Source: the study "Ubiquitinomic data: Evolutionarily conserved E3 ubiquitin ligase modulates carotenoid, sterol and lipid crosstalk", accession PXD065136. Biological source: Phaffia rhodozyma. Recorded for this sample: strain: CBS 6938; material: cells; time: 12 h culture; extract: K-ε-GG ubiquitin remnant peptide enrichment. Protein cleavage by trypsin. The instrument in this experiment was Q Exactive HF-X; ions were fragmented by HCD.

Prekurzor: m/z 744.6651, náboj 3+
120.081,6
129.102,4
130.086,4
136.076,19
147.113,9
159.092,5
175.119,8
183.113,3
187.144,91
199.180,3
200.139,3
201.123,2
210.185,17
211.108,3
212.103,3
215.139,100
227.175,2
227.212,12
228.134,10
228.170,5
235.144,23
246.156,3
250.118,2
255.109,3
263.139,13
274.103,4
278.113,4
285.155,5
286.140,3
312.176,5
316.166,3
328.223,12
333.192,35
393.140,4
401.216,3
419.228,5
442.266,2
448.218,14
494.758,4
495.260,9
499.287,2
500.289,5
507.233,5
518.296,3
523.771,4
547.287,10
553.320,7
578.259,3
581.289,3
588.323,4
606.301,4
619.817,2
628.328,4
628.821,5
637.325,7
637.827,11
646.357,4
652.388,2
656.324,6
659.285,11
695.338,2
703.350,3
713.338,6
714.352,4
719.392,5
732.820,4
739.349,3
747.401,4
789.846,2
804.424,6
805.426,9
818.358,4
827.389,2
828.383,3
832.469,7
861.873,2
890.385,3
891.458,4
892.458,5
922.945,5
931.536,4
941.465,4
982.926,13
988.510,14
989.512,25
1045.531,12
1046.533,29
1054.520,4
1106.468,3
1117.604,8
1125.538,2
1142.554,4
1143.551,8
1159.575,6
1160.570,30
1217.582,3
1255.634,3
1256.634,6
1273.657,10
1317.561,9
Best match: YVINYDFPNNC[Carbamidomethyl]EDYIHR - 90%
Mods: carbamidomethylation on C11 | Calculated mass: 2230.9742 Da | Error: -0.3 ppm | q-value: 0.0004 | Protein: ATP-dependent RNA helicase DBP2-A (A0A0F7SPJ4) | Residues: 452-468 | Precursor neutral mass: 2230.973 Da | Order not shown by the fragments: Y1-V2, I3-D6, P8-N9, N10-E12, Y14-I15
Assigned peaks:
  120.081 imm. F
  136.076 imm. Y
  175.119 y1
  235.144 a2
  263.139 b2
  312.176 y2
  588.323 y4
  659.285 y10(2+)
  703.350 y5
  732.820 y11(2+)
  1106.468 y8
  1317.561 y10
Looks chimeric with: TLLNGPSGTVVDWK (2+), giving y1 147.113, b2 215.139, b3 328.223, y2 333.192, b4 442.266, y3 448.218, b5 499.287, y4 547.287, y5 646.357, y6 747.401, y7 804.424, y8 891.458, y9 988.510, y10 1045.531, y11 1159.575